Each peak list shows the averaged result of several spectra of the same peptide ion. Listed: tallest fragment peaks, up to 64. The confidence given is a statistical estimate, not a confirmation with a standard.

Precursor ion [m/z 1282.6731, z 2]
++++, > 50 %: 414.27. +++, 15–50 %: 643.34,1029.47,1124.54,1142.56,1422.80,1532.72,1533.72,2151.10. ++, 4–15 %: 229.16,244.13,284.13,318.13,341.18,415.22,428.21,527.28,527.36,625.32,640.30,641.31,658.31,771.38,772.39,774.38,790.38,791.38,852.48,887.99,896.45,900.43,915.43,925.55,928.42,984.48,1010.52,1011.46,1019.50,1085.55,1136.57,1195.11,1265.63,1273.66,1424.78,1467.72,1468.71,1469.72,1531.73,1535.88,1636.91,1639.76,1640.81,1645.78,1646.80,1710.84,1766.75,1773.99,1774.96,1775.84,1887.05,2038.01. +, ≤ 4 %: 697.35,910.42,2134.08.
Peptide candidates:
* TSSMGDVLHTLPALTDAQQAIPGIK, probability 90%
Elemental formula: C111H186N30O37S
Matched intensity: 51%
Bond coverage: 10 of 24
Protein: Lipopolysaccharide heptosyltransferase 1 (waaC, P24173)
Species: Escherichia coli
Order not shown by the fragments: T1-V7, P12-D16, Q18-A20, G23-K25
Interpreted peaks:
mz,ion
414.27,y4
527.36,y5
791.38,b8
900.43,a9
910.42,b9-18
925.55,y9
928.42,b9
1010.52,b20-18^2+
1011.46,b10-18
1019.50,b20^2+
1029.47,b10
1124.54,b22^2+
1142.56,b11
1273.66,parent-18^2+
1422.80,y14
1535.88,y15
1636.91,y16
1710.84,b17
1773.99,y17
1887.05,y18
2038.01,b20
2134.08,b21-17
2151.10,b21

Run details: The sample originates from Escherichia coli. Ions fragmented via HCD.